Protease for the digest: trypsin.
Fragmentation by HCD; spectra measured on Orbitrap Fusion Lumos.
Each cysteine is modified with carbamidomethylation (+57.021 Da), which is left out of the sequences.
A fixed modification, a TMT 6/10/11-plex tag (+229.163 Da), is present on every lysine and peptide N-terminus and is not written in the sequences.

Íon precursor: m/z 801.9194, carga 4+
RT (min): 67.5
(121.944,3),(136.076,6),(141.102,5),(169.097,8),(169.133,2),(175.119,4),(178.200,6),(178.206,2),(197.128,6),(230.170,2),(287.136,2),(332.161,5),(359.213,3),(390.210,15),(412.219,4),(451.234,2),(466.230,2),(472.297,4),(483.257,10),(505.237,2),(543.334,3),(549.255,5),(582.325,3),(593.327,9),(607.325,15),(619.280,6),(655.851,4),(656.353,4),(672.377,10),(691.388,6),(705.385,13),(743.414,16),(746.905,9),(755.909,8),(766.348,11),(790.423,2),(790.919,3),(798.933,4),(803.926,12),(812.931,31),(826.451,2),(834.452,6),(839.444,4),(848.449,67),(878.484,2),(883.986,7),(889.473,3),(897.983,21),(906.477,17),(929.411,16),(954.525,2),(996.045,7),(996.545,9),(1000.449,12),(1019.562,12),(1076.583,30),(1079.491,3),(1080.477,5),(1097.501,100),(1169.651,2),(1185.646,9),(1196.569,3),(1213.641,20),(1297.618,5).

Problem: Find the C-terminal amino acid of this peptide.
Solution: Arginine, R.

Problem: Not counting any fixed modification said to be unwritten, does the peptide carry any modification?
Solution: Negative.

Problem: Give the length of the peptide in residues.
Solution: Residue count: 27.

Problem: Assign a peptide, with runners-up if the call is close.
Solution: EIAEAYLGHPVTNAVITVPAYFNDSQR
Posterior probability: 99%

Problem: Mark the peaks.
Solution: 136.076 (immonium Y) | 141.102 (int. PA-28) | 169.097 (int. PA) | 169.133 (int. PV-28) | 175.119 (y1) | 197.128 (int. PV) | 230.170 (intact tag) | 287.136 (int. TNA) | 332.161 (int. PAY) | 359.213 (b1) | 390.210 (y3) | 412.219 (int. PVTN) | 472.297 (b2) | 483.257 (int. PVTNA) | 505.237 (y4) | 543.334 (b3) | 549.255 (y9^2) | 582.325 (int. PVTNAV) | 607.325 (b9^2) | 619.280 (y5) | 655.851 (b10^2) | 656.353 (b10^2 13C) | 672.377 (b4) | 705.385 (b11^2) | 743.414 (b5) | 746.905 (b12-18^2) | 755.909 (b12^2) | 766.348 (y6) | 803.926 (b13-18^2) | 812.931 (b13^2) | 839.444 (b14-18^2) | 848.449 (b14^2) | 878.484 (a6) | 889.473 (b15-17^2) | 897.983 (b15^2) | 906.477 (b6) | 929.411 (y7) | 954.525 (b16^2) | 996.045 (b17-18^2) | 996.545 (b17-17^2) | 1000.449 (y8) | 1019.562 (b7) | 1076.583 (b8) | 1079.491 (y9-18) | 1080.477 (y9-17) | 1097.501 (y9) | 1185.646 (a9) | 1196.569 (y10) | 1213.641 (b9) | 1297.618 (y11)

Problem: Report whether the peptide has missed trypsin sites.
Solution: Missed sites: 0.

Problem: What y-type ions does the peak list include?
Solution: y1, y3, y4, y5, y6, y7, y8, y9, y10 and y11.

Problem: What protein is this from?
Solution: Heat shock 70 kDa protein 1A (Hspa1a, Q61696), residues 129 to 155; it is shared, with other genes numbering 3.